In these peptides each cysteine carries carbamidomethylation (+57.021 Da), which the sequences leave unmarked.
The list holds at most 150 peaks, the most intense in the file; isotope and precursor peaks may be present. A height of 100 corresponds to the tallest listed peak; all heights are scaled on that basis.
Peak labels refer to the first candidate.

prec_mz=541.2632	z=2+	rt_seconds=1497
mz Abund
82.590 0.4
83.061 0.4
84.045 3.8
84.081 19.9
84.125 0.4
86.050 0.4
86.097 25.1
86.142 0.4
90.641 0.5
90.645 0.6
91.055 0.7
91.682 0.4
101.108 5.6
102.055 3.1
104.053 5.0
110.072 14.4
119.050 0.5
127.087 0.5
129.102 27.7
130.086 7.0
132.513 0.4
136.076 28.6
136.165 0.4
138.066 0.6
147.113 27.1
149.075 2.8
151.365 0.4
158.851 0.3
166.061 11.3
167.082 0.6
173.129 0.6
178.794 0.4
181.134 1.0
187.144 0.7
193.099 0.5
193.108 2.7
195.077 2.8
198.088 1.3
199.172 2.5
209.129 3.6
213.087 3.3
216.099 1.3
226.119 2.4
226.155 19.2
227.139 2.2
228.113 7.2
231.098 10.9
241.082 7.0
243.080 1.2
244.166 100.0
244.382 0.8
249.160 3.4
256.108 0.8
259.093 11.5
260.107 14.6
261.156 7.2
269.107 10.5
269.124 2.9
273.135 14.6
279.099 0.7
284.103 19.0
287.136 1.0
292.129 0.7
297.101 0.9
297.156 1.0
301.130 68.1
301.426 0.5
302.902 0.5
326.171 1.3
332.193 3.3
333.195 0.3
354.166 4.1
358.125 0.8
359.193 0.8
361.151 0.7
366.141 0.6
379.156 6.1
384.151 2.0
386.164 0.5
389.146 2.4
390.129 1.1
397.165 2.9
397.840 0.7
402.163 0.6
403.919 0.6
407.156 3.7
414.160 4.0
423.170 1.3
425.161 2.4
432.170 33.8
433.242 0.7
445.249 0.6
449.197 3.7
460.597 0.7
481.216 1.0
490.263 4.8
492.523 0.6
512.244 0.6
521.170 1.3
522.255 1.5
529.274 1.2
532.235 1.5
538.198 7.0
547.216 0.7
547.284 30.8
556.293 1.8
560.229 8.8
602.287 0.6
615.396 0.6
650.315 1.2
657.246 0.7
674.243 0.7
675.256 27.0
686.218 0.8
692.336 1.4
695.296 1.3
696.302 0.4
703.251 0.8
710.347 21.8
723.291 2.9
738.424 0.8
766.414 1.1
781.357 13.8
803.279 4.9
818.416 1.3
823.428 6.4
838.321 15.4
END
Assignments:
y1	147.113
y2	261.156
y3	332.193
y4	433.242
y5	490.263
y6	547.284
y7	710.347
y8	823.428
b2	259.093
y1-H2O	129.102
y1-NH3	130.086
y6-H2O	529.274
y7-H2O	692.336
b2-H2O	241.082
b3-H2O	354.166
a1	102.055
a2	231.098
internal GGT-H2O	198.088
internal GGT	216.099
internal TAN-H2O	269.124
internal TAN	287.136
E-H2O immonium	84.045
K-NH3 immonium	84.081
L/I immonium	86.097
K immonium	101.108
Y immonium	136.076
y3 isotope	333.195
Interpretation: EELYGGTANK
Assignment confidence: very strong, 99%
Other possibilities: none found
PTMs: none
Explained intensity: 35%
Cleavages seen: 8 of 9
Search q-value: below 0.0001
Neutral mass: 1080.512 Da
Another precursor seems to contribute: YHMQYDPK, charge 2, m/z 541.24; its peaks: y2 244.166, b2 301.130, y3 359.193, b3 432.170, y4 522.255, b4 560.229, y5 650.315, b5 723.291, y6 781.357, b6 838.321

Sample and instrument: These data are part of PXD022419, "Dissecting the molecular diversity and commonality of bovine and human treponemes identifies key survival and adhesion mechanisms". Sample conditions: organism: Treponema phagedenis; material: cell pellet. Peptides were produced with trypsin as the protease. Source instrument: Q Exactive.